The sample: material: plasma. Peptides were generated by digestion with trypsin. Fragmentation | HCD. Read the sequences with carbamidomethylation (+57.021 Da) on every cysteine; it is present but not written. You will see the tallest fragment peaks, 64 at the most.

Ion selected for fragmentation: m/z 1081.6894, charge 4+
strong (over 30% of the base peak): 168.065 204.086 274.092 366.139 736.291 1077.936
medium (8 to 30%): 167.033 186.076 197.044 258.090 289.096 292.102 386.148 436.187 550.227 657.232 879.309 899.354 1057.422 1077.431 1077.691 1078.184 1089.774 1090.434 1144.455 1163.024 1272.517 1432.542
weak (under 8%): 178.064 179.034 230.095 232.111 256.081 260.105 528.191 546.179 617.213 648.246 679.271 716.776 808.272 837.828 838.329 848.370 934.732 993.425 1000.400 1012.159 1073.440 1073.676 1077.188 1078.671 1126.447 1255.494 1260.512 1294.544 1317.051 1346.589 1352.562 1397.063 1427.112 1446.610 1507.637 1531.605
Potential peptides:
  FDPCQCAPCPNNGRPTLSGTECLCVCQSGTYGENCEK [99%]
Modified residues: only the fixed ones; Formula: C172H267N53O64S7; Monoisotopic mass: 4322.7312 Da; Bonds covered: 19 of 36; Precursor neutral mass: 4322.728 Da; Order not shown by the fragments: F1-Q5, P8-R14, P15-L17, G19-C22, C35-K37
Annotated peaks:
y(3)	436.187
y(4)	550.227
y(5)	679.271
y(6)	736.291
y(7)	899.354
y(8)	1000.400
y(9)	1057.422
y(10)	1144.455
y(11)	1272.517
y(12)	1432.542
y(12)^2	716.776
y(13)	1531.605
y(19)^2	1126.447
b(5)	648.246
b(6)	808.272
b(7)	879.309
b(14)^2	837.828
b(17)^2	993.425
b(22)^2	1260.512
b(23)^2	1317.051
b(24)^2	1397.063
b(25)^2	1446.610
y(11)-17	1255.494
prec-18^4	1077.188
prec-17^4	1077.431
PCQ internal	386.148
PCQC internal	546.179
PCQCA internal	617.213
b(14)^2 isotope	838.329
prec-17^4 isotope	1077.691
prec-17^4 2nd isotope	1077.936
prec-17^4 3rd isotope	1078.184